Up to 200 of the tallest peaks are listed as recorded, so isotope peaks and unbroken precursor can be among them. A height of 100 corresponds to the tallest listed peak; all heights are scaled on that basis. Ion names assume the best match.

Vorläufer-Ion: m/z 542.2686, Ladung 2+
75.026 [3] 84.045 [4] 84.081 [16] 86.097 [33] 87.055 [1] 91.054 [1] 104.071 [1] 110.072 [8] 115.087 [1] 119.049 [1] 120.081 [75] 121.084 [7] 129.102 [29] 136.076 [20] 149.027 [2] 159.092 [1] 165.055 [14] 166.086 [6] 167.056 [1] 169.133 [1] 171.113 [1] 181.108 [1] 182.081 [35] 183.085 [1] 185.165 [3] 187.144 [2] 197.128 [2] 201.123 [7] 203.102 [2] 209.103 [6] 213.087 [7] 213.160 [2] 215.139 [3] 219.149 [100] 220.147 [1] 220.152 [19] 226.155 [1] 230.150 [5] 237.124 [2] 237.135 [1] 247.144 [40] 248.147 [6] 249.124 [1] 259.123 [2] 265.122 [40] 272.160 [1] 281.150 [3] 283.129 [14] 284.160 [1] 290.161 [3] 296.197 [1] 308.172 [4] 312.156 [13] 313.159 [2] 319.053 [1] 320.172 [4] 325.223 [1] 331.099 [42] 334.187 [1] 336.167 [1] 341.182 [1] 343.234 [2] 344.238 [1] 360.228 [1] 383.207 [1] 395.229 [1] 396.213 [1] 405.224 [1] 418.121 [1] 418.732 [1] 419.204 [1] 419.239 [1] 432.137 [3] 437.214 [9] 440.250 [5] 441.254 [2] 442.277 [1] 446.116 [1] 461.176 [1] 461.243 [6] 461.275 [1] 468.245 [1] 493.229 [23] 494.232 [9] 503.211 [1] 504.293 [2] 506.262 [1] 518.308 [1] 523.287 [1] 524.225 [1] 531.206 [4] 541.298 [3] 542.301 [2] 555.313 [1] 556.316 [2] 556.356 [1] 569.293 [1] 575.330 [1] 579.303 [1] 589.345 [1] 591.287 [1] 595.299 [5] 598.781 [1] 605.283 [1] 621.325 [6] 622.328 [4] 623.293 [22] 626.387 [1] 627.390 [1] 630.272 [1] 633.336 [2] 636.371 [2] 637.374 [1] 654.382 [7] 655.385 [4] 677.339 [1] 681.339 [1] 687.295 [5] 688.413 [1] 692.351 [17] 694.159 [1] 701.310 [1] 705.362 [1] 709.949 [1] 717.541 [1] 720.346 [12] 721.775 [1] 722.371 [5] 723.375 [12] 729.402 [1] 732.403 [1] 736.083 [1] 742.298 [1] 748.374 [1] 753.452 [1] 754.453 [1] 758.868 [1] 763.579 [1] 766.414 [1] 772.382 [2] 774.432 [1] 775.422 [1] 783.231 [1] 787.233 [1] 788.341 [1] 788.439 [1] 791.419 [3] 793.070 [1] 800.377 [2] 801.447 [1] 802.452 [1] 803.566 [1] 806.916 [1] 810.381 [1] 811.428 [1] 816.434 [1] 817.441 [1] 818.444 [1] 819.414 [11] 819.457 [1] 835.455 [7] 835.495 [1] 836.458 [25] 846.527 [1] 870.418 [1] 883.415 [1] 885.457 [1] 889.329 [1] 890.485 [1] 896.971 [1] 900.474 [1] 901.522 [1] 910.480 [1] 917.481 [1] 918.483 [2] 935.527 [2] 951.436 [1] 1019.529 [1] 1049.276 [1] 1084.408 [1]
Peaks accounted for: 265.122 y(2) +VM(ox), 461.243 y(4) +PV, 209.103 b(2) +HA, 308.172 b(3) +V, 437.214 b(4) +E, 623.293 b(5) +W, 720.346 b(6) +P, 819.414 b(7) +V, 918.483 b(8) +V, 201.123 y(2)-CH4SO, 290.161 b(3)-H2O, 419.204 b(4)-H2O, 605.283 b(5)-H2O, 900.474 b(8)-H2O, 181.108 a(2), 595.299 a(5), 692.351 a(6), 791.419 a(7), 890.485 a(8), 84.045 imm E-H2O, 110.072 imm H, 159.092 imm W
Peptide matches:
1. HAVEWPVVM(ox), 99%
Modified residues: oxidation on M9
Monoisotopic mass: 1082.5219 Da
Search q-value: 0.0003
Species: Homo sapiens
Precursor neutral mass: 1082.523 Da
Likely co-fragmented peptide: FVITKPDVY, 2+, precursor 541.30. Ions: 182.081 y(1), 247.144 b(2), 281.150 y(2), 360.228 b(3), 461.275 b(4), 493.229 y(4), 621.325 y(5), 722.371 y(6), 801.447 b(7), 835.455 y(7)

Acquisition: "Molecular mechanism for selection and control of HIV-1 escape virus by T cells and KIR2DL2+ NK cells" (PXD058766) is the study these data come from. The study's record names Homo sapiens and Human immunodeficiency virus 1. Sample details: strain: CD4.221-C*12:02; material: B lymphoblastoid cells; treatment: HIV-1 NL4-3 PolV472A infection; genotype: virus Pol V472A mutant; time: 3 days post infection; extract: HLA class I peptides (W6/32 immunoprecipitation); fraction: even fraction pool. The experiment did not involve protease digestion of the sample. Acquired on Q Exactive HF.